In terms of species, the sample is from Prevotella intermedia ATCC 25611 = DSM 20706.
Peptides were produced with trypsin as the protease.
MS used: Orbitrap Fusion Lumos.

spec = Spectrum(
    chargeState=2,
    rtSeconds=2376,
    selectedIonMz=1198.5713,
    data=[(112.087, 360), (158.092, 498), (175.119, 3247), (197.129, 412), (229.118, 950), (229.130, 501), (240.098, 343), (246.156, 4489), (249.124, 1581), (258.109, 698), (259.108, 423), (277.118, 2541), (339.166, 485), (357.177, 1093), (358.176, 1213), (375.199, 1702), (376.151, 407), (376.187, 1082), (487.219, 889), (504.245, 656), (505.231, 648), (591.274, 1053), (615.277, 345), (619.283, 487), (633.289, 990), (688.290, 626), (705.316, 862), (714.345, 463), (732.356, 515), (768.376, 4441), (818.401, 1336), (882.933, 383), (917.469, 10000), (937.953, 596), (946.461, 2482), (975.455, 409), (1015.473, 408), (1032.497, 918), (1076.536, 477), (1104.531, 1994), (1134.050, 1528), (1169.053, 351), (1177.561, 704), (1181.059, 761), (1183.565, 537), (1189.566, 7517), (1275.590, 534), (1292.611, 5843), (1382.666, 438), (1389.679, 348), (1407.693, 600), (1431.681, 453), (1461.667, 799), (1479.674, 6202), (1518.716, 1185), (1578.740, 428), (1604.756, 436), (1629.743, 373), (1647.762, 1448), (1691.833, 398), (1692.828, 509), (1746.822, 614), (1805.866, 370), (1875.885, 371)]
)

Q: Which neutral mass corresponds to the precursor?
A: Neutral mass: 2395.128 Da; formula: (m/z − 1.00728) × 2.

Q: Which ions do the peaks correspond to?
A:
112.087 → imm(R-NH3)
158.092 → y1-NH3
175.119 → y1
229.118 → int(VE)
229.130 → y2-NH3
240.098 → int(EQ-H2O)
246.156 → y2
249.124 → a2
258.109 → int(EQ)
259.108 → b2-H2O
277.118 → b2
339.166 → int(VEQ-H2O)
357.177 → int(VEQ)
358.176 → b3-H2O
375.199 → y3
376.151 → int(PYD)
376.187 → b3
487.219 → b4-H2O
504.245 → y4
505.231 → b4
591.274 → y5
615.277 → b5-H2O
633.289 → b5
688.290 → y6-NH3
705.316 → y6
714.345 → b6-H2O
732.356 → b6
768.376 → y13++
818.401 → y7
917.469 → y8
937.953 → b16-H2O++
946.461 → y16++
1015.473 → y9-NH3
1032.497 → y9
1076.536 → a9
1104.531 → b9
1134.050 → y19++
1183.565 → b10-H2O
1189.566 → precursor-H2O++
1275.590 → y11-NH3
1292.611 → y11
1431.681 → y12-NH3
1461.667 → b12-H2O
1479.674 → b12
1518.716 → y13-NH3
1578.740 → b13
1647.762 → y14-NH3
1691.833 → b14
1692.828 → b14 13C
1746.822 → y15-NH3
1805.866 → b15
1875.885 → b16-NH3

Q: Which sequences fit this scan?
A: EFVEQVESRPYDVLNSEEAR
Chance of being right: 0.99
Alternative assignments: none in contention

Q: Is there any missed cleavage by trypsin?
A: No missed cleavages.

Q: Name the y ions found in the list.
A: y1, y2, y3, y4, y5, y6, y7, y8, y9, y11, y13, y16 and y19.